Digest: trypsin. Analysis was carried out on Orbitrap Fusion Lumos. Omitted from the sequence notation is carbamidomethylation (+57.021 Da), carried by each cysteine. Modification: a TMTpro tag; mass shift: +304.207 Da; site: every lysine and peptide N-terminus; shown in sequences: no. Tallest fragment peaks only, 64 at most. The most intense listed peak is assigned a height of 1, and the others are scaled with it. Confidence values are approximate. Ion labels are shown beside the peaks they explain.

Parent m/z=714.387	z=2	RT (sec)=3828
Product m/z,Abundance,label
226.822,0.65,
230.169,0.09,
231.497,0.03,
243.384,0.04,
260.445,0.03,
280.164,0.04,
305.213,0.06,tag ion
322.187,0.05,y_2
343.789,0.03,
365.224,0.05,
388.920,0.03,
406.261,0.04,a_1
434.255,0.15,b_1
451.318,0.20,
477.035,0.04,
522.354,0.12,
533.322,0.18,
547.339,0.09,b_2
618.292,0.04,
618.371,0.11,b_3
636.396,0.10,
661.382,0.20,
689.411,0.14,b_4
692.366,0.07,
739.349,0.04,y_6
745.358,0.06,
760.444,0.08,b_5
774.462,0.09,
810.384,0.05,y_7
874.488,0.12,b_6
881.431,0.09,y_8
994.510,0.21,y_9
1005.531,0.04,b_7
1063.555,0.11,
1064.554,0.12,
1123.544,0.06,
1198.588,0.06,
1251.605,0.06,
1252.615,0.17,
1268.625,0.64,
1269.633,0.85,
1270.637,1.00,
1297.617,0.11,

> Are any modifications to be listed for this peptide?
Nope.

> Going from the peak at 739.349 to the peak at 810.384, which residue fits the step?
The difference is 71.035, which corresponds to alanine (A), residue mass 71.037.

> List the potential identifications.
ELAAANMTFR, high
Further peaks fit a co-eluting peptide: IDQLSSDVQTLNAK (3+), giving y_1 451.32, y_2 522.35, b_2 533.32, y_3 636.40, b_3 661.38, b_4 774.46, b_7 1063.56